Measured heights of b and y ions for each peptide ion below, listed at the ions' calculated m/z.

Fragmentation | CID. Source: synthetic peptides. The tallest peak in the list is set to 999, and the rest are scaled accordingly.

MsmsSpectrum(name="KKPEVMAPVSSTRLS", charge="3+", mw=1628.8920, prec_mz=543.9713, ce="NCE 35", peakList=[(219.134,10,"y2"),(325.677,30,"y6++"),(357.204,20,"b6++"),(375.235,20,"y3"),(392.723,260,"b7++"),(423.738,999,"y8++"),(441.249,120,"b8++"),(459.256,180,"y9++"),(476.283,150,"y4"),(483.293,40,"b4"),(490.784,569,"b9++"),(524.776,90,"y10++"),(534.299,140,"b10++"),(563.315,160,"y5"),(577.816,90,"b11++"),(582.361,20,"b5"),(628.339,40,"b12++"),(650.347,450,"y6"),(687.358,50,"y13++"),(706.390,140,"b13++"),(713.401,90,"b6"),(749.415,80,"y7"),(751.406,40,"y14++"),(762.932,60,"b14++"),(784.439,440,"b7"),(846.468,270,"y8"),(917.505,10,"y9"),(980.560,20,"b9")])

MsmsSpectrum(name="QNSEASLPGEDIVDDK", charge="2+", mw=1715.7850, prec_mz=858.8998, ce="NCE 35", peakList=[(262.140,20,"y2"),(377.167,30,"y3"),(459.183,20,"b4"),(476.235,30,"y4"),(494.235,10,"y9++"),(530.221,30,"b5"),(550.777,20,"y10++"),(589.319,30,"y5"),(594.293,10,"y11++"),(617.253,50,"b6"),(629.812,20,"y12++"),(694.333,70,"y13++"),(704.346,110,"y6"),(730.337,110,"b7"),(737.849,20,"y14++"),(794.870,100,"y15++"),(827.389,120,"b8"),(833.389,30,"y7"),(890.410,30,"y8"),(987.463,999,"y9"),(1013.453,50,"b10"),(1100.547,130,"y10"),(1128.480,10,"b11"),(1187.579,150,"y11"),(1241.564,20,"b12"),(1258.616,100,"y12"),(1340.633,20,"b13"),(1387.659,20,"y13"),(1455.660,20,"b14"),(1474.691,30,"y14"),(1570.687,20,"b15")])

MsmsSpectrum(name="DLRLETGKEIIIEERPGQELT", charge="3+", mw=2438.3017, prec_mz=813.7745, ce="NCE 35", peakList=[(385.219,30,"b3"),(457.259,20,"b8++"),(490.251,10,"y4"),(498.303,30,"b4"),(521.780,90,"b9++"),(529.759,20,"y9++"),(547.272,10,"y5"),(578.322,160,"b10++"),(586.301,20,"y10++"),(627.346,140,"b5"),(634.864,180,"b11++"),(642.843,60,"y11++"),(644.325,260,"y6"),(691.406,140,"b12++"),(699.385,90,"y12++"),(728.394,80,"b6"),(755.927,150,"b13++"),(763.907,20,"y13++"),(785.415,140,"b7"),(800.426,120,"y7"),(820.449,20,"b14++"),(898.499,999,"b15++"),(906.989,30,"y16++"),(913.510,70,"b8"),(929.469,160,"y8"),(947.026,20,"b16++"),(975.536,40,"b17++"),(1028.052,10,"y18++"),(1039.566,150,"b18++"),(1042.553,30,"b9"),(1058.511,230,"y9"),(1104.087,280,"b19++"),(1106.103,10,"y19++"),(1155.637,30,"b10"),(1160.629,70,"b20++"),(1171.595,300,"y10"),(1268.721,10,"b11"),(1284.679,80,"y11"),(1397.763,30,"y12")])